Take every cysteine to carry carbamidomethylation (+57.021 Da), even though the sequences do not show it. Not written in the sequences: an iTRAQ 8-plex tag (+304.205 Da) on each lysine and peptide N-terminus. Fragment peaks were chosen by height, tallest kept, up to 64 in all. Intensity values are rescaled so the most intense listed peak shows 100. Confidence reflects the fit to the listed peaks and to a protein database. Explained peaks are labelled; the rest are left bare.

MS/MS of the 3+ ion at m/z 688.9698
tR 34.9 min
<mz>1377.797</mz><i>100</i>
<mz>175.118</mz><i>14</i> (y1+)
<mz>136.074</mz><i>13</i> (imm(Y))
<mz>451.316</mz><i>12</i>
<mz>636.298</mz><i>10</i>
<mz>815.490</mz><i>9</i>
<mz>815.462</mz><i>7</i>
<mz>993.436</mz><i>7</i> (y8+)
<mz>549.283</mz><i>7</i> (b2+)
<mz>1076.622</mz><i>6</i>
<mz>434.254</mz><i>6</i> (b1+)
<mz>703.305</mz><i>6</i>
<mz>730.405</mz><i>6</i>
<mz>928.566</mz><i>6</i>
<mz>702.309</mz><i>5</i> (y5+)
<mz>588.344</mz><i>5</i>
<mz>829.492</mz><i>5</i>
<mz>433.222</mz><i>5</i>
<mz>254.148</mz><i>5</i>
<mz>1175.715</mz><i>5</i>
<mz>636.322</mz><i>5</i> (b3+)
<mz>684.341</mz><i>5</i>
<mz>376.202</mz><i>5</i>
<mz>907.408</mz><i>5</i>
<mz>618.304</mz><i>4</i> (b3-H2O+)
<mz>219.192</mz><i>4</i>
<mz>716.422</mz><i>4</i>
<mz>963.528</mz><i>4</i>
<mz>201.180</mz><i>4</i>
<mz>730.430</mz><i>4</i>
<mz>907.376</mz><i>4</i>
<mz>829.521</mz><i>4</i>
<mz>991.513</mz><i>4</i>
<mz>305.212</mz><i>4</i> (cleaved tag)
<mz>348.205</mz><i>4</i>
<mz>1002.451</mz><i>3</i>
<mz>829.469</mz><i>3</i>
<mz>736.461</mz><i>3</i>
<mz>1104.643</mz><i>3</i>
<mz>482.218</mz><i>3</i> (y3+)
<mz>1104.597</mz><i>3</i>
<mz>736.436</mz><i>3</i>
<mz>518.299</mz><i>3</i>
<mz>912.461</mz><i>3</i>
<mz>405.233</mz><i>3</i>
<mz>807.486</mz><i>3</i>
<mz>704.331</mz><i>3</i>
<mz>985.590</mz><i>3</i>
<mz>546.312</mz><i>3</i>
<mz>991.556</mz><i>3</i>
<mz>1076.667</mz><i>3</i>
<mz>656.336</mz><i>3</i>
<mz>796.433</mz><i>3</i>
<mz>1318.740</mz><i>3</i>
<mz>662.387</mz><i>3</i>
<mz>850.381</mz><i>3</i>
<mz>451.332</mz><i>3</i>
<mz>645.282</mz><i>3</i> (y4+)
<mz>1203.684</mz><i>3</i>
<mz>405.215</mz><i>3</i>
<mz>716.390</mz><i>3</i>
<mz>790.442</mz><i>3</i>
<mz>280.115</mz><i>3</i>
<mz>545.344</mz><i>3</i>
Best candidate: EDSYSDASGFGYCFR, probability 99%
Mods: only the fixed ones | Molecular formula: C83[13C]7H125N22[15N]O31S | Bond coverage: 8 of 14 | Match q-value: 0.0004 | Protein: Latent transforming growth factor beta binding protein 4 (LTBP4, A0ABI8AM63) | Protein positions: 276-290 | Species: Felis catus | Observed mass: 2063.888 Da | Residues the ladder does not order: Y4-A7, S8-F10, C13-F14

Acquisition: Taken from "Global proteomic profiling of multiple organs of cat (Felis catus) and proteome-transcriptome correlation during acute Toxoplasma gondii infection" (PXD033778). The biological source of the sample is Felis catus. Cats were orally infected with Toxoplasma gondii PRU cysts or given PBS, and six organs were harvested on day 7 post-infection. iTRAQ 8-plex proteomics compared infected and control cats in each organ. Experimental condition: time: 7 days post-infection. The proteins were cleaved with trypsin. Instrument: TripleTOF 5600.